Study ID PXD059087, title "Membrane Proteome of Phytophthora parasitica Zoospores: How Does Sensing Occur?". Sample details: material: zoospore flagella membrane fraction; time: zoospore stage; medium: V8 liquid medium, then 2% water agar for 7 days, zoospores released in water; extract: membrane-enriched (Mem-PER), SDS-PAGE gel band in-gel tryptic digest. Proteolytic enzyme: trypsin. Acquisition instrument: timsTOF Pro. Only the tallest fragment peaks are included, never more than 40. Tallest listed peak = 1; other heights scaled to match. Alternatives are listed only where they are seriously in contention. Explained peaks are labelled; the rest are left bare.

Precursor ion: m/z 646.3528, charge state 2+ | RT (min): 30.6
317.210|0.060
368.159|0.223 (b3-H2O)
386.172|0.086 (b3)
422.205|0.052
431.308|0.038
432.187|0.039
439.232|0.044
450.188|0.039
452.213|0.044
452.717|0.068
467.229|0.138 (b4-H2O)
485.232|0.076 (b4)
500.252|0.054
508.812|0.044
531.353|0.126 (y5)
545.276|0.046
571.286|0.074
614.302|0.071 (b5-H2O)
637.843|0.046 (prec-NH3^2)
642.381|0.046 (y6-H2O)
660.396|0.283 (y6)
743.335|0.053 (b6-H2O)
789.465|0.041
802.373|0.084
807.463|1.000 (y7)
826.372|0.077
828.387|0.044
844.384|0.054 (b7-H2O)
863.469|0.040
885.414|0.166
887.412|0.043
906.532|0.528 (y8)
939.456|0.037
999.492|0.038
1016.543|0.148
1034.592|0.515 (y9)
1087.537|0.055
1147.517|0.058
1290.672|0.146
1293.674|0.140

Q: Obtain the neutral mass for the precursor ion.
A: Result 1290.691 Da; calc: (m/z − 1.00728) × 2.

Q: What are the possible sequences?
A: EQQVFETLIGK (prob. 0.99)

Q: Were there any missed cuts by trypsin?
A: No, none.

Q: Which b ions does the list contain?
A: b3 and b4.

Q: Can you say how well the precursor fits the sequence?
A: By calculation the m/z is 646.3483, which means an error of +7.0 ppm.